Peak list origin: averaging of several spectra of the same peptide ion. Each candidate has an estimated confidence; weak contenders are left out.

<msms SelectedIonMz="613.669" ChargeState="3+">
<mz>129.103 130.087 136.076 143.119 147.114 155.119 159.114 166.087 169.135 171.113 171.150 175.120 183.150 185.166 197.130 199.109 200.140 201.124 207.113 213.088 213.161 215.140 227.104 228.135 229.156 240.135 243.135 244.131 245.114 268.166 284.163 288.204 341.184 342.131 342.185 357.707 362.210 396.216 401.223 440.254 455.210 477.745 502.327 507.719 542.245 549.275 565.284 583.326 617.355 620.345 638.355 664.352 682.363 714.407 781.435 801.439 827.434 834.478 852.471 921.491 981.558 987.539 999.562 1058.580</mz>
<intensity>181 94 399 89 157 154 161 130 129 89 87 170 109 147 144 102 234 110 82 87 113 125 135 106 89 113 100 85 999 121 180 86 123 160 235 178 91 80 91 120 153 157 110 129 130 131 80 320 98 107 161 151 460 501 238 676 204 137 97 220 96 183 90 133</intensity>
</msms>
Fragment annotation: 147.114 -> y1 +K, 502.327 -> y4 +ELL, 617.355 -> y5 +D, 714.407 -> y6 +P, 357.707 -> y6²⁺, 801.439 -> y7 +S, 401.223 -> y7²⁺, 987.539 -> y9 +SV, 1058.580 -> y10 +A, 342.185 -> b3 +MPL, 682.363 -> b7, 781.435 -> b8 +V, 852.471 -> b9 +A, 129.103 -> y1-H2O, 130.087 -> y1-NH3, 620.345 -> y12-NH3²⁺, 565.284 -> b6-H2O, 664.352 -> b7-H2O, 921.491 -> b10-H2O, 244.131 -> GSV internal, 268.166 -> LPG internal, 284.163 -> VSP internal, 341.184 -> PGSV internal, 342.131 -> PDE internal, 440.254 -> PGSVV internal, 455.210 -> PDEL internal
Sequences that fit:
1) MPLPGSVVASVSPDELLK: high, 99%
PTMs: none
Chemical formula: C82H139N19O26S
Monoisotopic mass: 1837.9859 Da
Explained intensity: 45%
Protein match: 23S rRNA 5-hydroxycytidine C2501 synthase (rlhA, P76104)
Position in protein: 629-646
Protein's organism: Escherichia coli
Order not shown by the fragments: M1-L3, P4-V7, S10-V11, E15-L17

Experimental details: Sample organism: Escherichia coli. Fragmentation: HCD.